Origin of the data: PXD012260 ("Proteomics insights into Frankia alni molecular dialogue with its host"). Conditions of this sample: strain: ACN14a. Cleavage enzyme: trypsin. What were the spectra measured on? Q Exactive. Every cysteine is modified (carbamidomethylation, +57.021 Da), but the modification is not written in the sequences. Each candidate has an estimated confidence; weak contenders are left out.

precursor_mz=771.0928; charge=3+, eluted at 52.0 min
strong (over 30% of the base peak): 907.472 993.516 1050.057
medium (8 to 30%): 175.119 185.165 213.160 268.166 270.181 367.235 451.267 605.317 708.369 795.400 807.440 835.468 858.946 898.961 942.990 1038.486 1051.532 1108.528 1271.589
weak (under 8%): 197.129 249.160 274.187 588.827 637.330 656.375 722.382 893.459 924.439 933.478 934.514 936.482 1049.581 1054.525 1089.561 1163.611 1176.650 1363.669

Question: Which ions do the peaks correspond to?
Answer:
175.119 → y1 +R
451.267 → y3 +LY
637.330 → y5 +AD
933.478 → y8 +PAQ
858.946 → y15++
907.472 → y16++ +P
942.990 → y17++ +A
993.516 → y18++ +T
1050.057 → y19++ +L
213.160 → b2 +LV
898.961 → y16-NH3++
185.165 → a2

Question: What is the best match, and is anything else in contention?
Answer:
  LVLTAPPTAWATRPAQADLYR | very strong
Likely also present: ALLHSAEIVDNINESESFGIR, 3+, precursor 772.06. Ions: y6 708.369, b7 722.382, y7 795.400, b8 835.468, y8 924.439, y9 1038.486, b11 1163.611